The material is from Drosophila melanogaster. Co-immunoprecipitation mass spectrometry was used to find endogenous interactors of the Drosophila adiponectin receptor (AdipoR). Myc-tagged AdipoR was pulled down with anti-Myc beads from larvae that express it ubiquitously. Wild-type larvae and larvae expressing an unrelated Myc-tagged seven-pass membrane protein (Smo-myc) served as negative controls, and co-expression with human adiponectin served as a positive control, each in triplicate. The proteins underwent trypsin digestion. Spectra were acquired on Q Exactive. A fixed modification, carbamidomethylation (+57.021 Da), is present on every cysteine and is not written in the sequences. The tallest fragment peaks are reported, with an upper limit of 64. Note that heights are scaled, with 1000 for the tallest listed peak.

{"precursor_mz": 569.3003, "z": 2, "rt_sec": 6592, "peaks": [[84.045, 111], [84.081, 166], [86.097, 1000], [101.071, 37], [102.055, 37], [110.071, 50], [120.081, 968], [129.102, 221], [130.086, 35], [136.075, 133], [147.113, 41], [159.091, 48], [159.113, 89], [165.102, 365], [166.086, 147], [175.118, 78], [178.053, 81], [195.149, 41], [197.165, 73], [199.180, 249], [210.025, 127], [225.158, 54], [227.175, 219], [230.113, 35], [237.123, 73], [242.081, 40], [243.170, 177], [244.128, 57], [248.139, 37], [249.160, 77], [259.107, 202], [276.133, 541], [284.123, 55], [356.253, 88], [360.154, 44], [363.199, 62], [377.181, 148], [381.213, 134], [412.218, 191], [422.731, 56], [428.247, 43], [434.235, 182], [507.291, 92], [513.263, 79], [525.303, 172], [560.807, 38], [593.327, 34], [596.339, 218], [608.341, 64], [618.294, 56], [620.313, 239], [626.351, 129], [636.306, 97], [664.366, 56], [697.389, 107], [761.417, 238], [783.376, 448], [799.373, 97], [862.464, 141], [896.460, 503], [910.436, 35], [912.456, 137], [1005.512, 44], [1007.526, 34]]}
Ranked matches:
1. FQTPADKLAF - high
Formula: C54H80N12O15
Precursor error: -0.5 ppm
Explained intensity: 50%
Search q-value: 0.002
Termini: one end was not made by the enzyme
Residues the ladder does not order: F1-Q2, D6-L8
Annotated peaks:
- imm(Q-NH3), 84.045
- imm(K-NH3), 84.081
- imm(L/I), 86.097
- imm(Q), 101.071
- imm(F), 120.081
- y1, 166.086
- y2, 237.123
- a2, 248.139
- b2-NH3, 259.107
- b2, 276.133
- internal-PAD, 284.123
- b3-NH3, 360.154
- b3, 377.181
- y7²⁺, 381.213
- internal-PADK, 412.218
- y8-H2O²⁺, 422.731
- internal-ADKL, 428.247
- internal-PADKL, 525.303
- y5, 593.327
- internal-PADKLA, 596.339
- y6, 664.366
- y7, 761.417
- y8, 862.464